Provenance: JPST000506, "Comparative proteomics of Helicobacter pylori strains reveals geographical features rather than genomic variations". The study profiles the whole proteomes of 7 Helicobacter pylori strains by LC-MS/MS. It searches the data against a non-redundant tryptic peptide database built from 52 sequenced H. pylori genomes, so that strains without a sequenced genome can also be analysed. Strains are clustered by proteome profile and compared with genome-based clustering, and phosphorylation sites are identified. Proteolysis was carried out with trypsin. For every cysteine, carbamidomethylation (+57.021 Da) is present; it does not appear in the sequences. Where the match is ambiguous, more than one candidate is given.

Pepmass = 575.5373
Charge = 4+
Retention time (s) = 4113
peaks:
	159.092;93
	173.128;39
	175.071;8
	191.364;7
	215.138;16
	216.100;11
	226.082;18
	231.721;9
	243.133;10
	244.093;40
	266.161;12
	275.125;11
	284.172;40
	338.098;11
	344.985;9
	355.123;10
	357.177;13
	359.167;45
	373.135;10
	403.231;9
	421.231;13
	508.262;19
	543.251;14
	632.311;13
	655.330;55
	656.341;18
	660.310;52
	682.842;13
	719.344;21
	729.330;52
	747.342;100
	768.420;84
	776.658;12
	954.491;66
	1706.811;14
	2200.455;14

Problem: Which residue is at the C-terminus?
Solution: K, that is, lysine.

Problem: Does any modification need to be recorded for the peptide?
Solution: No modification to report.

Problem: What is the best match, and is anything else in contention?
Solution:
1) DSRPFGSLENELWLFSHHK	almost certain, 99%

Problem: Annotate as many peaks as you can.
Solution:
284.172 y2
421.231 y3
508.262 y4
655.330 y5
768.420 y6
954.491 y7
359.167 b3
660.310 b6
747.342 b7
266.161 y2-H2O
729.330 b7-H2O
543.251 b10-H2O++
175.071 a2
632.311 a6
719.344 a7
215.138 LE-CO internal
216.100 EN-CO internal
226.082 EN-H2O internal
243.133 LE internal
244.093 EN internal
275.125 HH internal
355.123 ENE-H2O internal
357.177 LEN internal
373.135 ENE internal
159.092 imm W